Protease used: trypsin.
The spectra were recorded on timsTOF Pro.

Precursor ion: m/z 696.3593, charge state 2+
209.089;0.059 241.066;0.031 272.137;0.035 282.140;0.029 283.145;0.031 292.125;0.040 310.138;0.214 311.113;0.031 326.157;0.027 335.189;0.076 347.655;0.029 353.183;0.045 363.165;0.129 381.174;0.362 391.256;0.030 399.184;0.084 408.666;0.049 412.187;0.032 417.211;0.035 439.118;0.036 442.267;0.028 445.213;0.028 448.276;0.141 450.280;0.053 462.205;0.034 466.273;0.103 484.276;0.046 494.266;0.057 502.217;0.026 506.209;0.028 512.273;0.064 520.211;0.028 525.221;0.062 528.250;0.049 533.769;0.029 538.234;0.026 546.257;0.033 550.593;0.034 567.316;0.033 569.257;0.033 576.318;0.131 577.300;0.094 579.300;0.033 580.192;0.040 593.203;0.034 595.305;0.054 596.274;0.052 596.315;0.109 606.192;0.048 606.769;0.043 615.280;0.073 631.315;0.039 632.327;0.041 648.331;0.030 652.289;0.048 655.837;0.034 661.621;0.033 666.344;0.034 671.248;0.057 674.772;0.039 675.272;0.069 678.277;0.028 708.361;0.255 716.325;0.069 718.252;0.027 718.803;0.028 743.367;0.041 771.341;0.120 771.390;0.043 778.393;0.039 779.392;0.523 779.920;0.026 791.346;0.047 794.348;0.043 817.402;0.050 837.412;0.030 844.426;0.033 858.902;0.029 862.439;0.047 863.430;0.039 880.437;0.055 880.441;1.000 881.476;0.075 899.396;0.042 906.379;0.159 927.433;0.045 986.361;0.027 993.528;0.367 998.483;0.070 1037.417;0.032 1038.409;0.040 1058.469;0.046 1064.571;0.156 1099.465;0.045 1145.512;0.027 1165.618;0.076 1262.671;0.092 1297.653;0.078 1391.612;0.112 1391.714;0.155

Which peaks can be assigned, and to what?
335.189 = y3 +STK, 448.276 = y4 +L, 708.361 = y6 +ME, 779.392 = y7 +A, 880.441 = y8 +T, 993.528 = y9 +I, 1064.571 = y10 +A, 1165.618 = y11 +T, 1262.671 = y12 +P, 399.184 = b4, 512.273 = b5 +I, 862.439 = y8-18, 863.430 = y8-17, 209.089 = b2-18, 310.138 = b3-18, 381.174 = b4-18, 494.266 = b5-18, 595.305 = b6-18, 666.344 = b7-18, 484.276 = a5, 1391.714 = precursor, 445.213 = internal AMEL

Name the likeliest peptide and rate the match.
1. EPTAITAMELSTK	0.99

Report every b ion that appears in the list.
b4 and b5.

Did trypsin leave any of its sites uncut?
No.

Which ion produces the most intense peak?
The peak at m/z 880.441 is the ion y8, which here means the last 8 residues (TAMELSTK), charge 1+.

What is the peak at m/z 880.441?
What appears at m/z 880.441 is y8, namely the last 8 residues (TAMELSTK), charge 1+.